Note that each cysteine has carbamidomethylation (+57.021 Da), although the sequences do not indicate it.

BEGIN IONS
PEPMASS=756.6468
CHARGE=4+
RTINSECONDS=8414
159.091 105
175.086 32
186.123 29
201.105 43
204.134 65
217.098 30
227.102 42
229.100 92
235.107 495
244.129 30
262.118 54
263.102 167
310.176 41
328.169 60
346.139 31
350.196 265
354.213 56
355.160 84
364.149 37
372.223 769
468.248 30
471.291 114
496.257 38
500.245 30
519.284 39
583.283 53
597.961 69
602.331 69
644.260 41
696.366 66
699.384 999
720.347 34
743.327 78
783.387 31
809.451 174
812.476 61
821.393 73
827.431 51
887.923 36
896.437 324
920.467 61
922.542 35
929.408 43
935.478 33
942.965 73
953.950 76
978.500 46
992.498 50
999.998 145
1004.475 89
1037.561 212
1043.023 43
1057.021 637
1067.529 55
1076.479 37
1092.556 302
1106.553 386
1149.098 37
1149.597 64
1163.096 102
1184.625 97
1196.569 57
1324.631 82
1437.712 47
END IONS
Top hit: IDDRPVIIDFWVDREENVLPMVPAGK
Match probability: 99%
Molecular formula: C137H215N35O40S
Calculated monoisotopic mass: 3022.5586 Da
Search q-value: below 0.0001
Protein's organism: Aquifex aeolicus
Precursor neutral mass: 3022.558 Da
Fragment matches: 159.091 imm. W | 186.123 y2-H2O | 201.105 int. PM-CO | 204.134 y2 | 229.100 int. PM | 328.169 int. PMV | 350.196 y7^2 | 354.213 y4-H2O | 372.223 y4 | 471.291 y5 | 500.245 b4 | 519.284 b9^2 | 602.331 y6 | 696.366 b6 | 699.384 y7 | 809.451 b7 | 812.476 y8 | 827.431 y15^2 | 920.467 y16^2 | 922.542 b8 | 935.478 b15^2 | 999.998 b16^2 | 1037.561 b9 | 1057.021 b17^2 | 1106.553 b18^2 | 1163.096 b19^2 | 1184.625 b10
Likely interfering peptide: DFTDPEQIQEFVTHSWYK [z=3] - 263.102 b2 | 310.176 y2 | 364.149 b3 | 496.257 y3 | 583.283 y4 | 720.347 y5 | 821.393 y6 | 1067.529 y8 | 1196.569 y9 | 1324.631 y10 | 1437.712 y11

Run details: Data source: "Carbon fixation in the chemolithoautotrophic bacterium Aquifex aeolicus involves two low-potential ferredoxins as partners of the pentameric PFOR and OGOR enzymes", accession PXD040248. The origin of the sample is Aquifex aeolicus. The sample: strain: VF5; material: cells; medium: SME mineral medium with thiosulfate under H2/CO2; time: late exponential phase; extract: total protein extract (5% SDS), S-Trap digestion. The peptides come from proteins digested with trypsin. Instrument used: Q Exactive. Fragmentation used: HCD.